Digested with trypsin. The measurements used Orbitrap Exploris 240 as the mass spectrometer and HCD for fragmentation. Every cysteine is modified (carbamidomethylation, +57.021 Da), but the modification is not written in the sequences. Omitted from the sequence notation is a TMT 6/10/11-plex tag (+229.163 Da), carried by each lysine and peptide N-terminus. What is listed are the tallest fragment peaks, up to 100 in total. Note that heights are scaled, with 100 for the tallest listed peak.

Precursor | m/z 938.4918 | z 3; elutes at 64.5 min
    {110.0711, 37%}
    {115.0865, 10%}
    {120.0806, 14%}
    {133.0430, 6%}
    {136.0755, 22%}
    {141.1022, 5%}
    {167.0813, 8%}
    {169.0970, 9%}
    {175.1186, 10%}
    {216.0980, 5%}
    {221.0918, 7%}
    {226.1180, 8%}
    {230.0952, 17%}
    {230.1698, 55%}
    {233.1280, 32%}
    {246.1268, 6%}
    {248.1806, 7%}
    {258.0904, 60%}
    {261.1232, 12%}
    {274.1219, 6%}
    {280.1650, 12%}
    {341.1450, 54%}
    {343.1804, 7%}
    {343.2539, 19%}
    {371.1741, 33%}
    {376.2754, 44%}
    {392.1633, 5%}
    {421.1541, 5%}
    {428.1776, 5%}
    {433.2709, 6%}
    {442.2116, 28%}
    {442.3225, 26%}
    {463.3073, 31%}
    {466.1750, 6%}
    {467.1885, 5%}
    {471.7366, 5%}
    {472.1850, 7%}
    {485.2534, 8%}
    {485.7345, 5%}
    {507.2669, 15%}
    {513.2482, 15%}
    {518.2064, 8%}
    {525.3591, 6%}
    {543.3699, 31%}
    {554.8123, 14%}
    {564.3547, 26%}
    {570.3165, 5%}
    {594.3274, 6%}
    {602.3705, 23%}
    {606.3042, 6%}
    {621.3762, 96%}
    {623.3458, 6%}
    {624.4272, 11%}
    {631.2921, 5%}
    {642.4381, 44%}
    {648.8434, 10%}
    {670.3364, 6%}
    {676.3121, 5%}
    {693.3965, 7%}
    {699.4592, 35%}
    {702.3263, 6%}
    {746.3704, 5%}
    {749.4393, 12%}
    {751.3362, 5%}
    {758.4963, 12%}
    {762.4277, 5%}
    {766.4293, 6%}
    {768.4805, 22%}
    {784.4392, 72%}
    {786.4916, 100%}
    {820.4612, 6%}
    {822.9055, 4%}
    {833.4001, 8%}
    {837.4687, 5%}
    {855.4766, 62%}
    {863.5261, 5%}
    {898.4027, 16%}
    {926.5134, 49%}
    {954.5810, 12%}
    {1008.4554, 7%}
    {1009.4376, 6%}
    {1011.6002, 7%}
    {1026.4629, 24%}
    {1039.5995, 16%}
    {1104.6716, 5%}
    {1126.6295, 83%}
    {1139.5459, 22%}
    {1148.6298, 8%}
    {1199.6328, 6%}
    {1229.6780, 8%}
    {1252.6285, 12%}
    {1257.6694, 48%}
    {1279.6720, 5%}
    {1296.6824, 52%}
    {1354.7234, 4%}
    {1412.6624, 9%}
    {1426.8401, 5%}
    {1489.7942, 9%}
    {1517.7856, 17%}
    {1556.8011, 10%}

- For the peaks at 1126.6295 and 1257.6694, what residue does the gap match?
  The separation is 131.0399, consistent with methionine (M) at residue mass 131.0405.

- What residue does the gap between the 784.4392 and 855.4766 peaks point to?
  The gap equals 71.0374 and corresponds to alanine (A), which has a residue mass of 71.0371.

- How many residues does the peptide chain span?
  23 residues.

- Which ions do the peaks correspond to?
  376.2754 [y1] | 463.3073 [y2] | 564.3547 [y3] | 621.3762 [y4] | 784.4392 [y5] | 855.4766 [y6] | 926.5134 [y7] | 1039.5995 [y8] | 1199.6328 [y9] | 1296.6824 [y10] | 648.8434 [y10²⁺] | 1556.8011 [y12] | 343.2539 [b1] | 442.3225 [b2] | 543.3699 [b3] | 642.4381 [b4] | 699.4592 [b5] | 786.4916 [b6] | 954.5810 [b8] | 1011.6002 [b9] | 1126.6295 [b10] | 1257.6694 [b11] | 1354.7234 [b12] | 1517.7856 [b13] | 766.4293 [y5-H2O] | 837.4687 [y6-H2O] | 525.3591 [b3-H2O] | 624.4272 [b4-H2O] | 768.4805 [b6-H2O] | 758.4963 [a6] | 1229.6780 [a11] | 1489.7942 [a13] | 141.1022 [internal-PA-CO] | 169.0970 [internal-PA] | 221.0918 [internal-YG] | 226.1180 [internal-PAG] | 230.0952 [internal-PC-CO] | 233.1280 [internal-PY-CO] | 246.1268 [internal-CL-CO] | 258.0904 [internal-PC] | 261.1232 [internal-PY] | 274.1219 [internal-CL] | 341.1450 [internal-PAGD] | 371.1741 [internal-PCL] | 392.1633 [internal-MPY] | 421.1541 [internal-YPC] | 442.2116 [internal-PCLA] | 472.1850 [internal-PAGDM] | 513.2482 [internal-PCLAA] | 518.2064 [internal-PYPC] | 631.2921 [internal-PYPCL] | 676.3121 [internal-PCLAAY] | 702.3263 [internal-PYPCLA] | 133.0430 [immonium C(cam)] | 136.0755 [immonium Y] | 230.1698 [whole tag]

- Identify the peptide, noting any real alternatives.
  IVTVGSPAGDMPYPCLAAYGTSK (0.99)

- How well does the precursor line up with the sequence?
  theoretical_mz=938.4921; error=-0.3 ppm.

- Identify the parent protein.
  11-beta-hydroxysteroid dehydrogenase type 2 (Hsd11b2, P51661), residues 214 to 236.